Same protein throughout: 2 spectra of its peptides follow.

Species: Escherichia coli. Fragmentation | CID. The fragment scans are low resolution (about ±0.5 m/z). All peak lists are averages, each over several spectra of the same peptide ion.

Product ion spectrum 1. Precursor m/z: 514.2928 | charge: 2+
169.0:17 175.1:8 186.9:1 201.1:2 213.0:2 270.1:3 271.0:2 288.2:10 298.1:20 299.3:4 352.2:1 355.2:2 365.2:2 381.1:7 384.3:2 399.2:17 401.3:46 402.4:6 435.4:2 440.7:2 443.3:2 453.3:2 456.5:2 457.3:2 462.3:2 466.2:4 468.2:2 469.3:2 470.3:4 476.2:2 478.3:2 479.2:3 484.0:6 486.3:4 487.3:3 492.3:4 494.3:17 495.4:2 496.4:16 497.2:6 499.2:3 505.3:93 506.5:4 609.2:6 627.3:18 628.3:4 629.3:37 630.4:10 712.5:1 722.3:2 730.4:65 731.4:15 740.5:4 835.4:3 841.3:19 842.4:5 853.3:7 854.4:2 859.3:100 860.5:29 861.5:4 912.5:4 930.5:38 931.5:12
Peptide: PAETLDLIR
P(correct): 99%
Fragment assignments: 175.1 (y(1)), 288.2 (y(2)), 401.3 (y(3)), 629.3 (y(5)), 730.4 (y(6)), 859.3 (y(7)), 930.5 (y(8)), 169.0 (b(2)), 298.1 (b(3)), 399.2 (b(4)), 627.3 (b(6)), 740.5 (b(7)), 853.3 (b(8)), 384.3 (y(3)-NH3), 499.2 (y(4)-NH3), 912.5 (y(8)-H2O), 381.1 (b(4)-H2O), 494.3 (b(5)-H2O), 609.2 (b(6)-H2O), 722.3 (b(7)-H2O), 835.4 (b(8)-H2O), 505.3 (p-H2O 2+), 402.4 (y(3) M+1), 495.4 (b(5)-H2O M+1), 628.3 (b(6) M+1), 630.4 (y(5) M+1), 731.4 (y(6) M+1), 854.4 (b(8) M+1), 931.5 (y(8) M+1)

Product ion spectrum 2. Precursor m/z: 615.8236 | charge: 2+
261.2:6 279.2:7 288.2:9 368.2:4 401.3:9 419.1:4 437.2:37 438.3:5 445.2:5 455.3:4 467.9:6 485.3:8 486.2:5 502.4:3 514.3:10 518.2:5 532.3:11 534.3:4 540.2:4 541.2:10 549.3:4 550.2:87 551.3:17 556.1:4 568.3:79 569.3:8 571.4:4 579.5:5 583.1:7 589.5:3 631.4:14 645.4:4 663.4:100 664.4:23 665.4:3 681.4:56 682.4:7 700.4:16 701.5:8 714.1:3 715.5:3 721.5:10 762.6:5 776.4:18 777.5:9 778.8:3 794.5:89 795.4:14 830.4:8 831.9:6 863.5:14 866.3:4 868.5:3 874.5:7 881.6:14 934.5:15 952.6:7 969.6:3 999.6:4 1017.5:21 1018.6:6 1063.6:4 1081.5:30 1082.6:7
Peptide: VNPGSIILSAEM
P(correct): 99%
Fragment assignments: 279.2 (y(2)), 437.2 (y(4)), 550.2 (y(5)), 663.4 (y(6)), 776.4 (y(7)), 863.5 (y(8)), 1017.5 (y(10)), 368.2 (b(4)), 455.3 (b(5)), 568.3 (b(6)), 681.4 (b(7)), 794.5 (b(8)), 881.6 (b(9)), 952.6 (b(10)), 1081.5 (b(11)), 419.1 (y(4)-H2O), 532.3 (y(5)-H2O), 645.4 (y(6)-H2O), 999.6 (y(10)-H2O), 934.5 (b(10)-H2O), 1063.6 (b(11)-H2O), 569.3 (b(6) M+1), 682.4 (b(7) M+1), 795.4 (b(8) M+1), 1018.6 (y(10) M+1), 1082.6 (b(11) M+1)

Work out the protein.
Isocitrate dehydrogenase [NADP] (icd, P08200).

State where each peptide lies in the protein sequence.
PAETLDLIR (85-93), VNPGSIILSAEM (351-362).

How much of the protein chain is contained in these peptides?
21 out of 416 residues (5%).